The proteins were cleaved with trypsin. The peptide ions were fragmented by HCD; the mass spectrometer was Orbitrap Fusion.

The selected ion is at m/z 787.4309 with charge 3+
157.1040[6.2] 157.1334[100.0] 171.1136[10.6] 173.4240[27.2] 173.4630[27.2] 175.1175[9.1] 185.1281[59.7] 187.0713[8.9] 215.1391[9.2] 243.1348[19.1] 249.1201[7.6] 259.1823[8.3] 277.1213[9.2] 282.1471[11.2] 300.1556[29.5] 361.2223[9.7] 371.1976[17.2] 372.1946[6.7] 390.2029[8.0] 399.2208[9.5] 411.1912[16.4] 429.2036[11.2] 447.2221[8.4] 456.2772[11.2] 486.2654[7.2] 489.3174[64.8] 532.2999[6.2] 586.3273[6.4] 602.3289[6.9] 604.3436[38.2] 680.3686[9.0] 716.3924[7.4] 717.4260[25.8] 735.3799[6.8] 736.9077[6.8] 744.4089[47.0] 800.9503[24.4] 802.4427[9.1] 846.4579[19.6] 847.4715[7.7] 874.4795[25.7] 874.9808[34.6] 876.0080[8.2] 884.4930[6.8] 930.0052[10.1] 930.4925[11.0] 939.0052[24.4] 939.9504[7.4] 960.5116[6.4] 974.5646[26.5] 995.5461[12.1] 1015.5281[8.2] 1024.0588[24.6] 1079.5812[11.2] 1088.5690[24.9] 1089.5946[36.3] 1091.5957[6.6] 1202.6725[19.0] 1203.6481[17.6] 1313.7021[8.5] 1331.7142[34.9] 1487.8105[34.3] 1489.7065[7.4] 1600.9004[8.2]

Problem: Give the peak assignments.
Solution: 489.3174: y4+, 604.3436: y5+ +N(+0.98), 717.4260: y6+ +I, 846.4579: y7+ +E, 974.5646: y8+ +K, 1089.5946: y9+ +D, 1202.6725: y10+ +L, 1331.7142: y11+ +E, 1487.8105: y13+ +GV, 744.4089: y13++, 1600.9004: y14+ +L, 800.9503: y14++, 874.4795: y15++ +F, 939.0052: y16++ +E, 995.5461: y17++ +L, 1024.0588: y18++ +G, 1088.5690: y19++ +E, 185.1281: b2+ +AL, 371.1976: b4+ +EG, 930.4925: b9+, 586.3273: y5-H2O+, 1313.7021: y11-H2O+, 930.0052: y16-H2O++, 1079.5812: y19-H2O++, 157.1334: a2+, 171.1136: int(GL), 187.0713: int(EG), 215.1391: int(LE-CO), 243.1348: int(LE), 282.1471: int(LEG-H2O), 300.1556: int(LEG), 372.1946: int(LEF-H2O), 390.2029: int(LEF), 447.2221: int(GLEF), 874.9808: y15++ M+1

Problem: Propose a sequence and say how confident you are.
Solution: ALEGLEFLGVELDKEIN(+0.98)SVRK [near certain, 99%]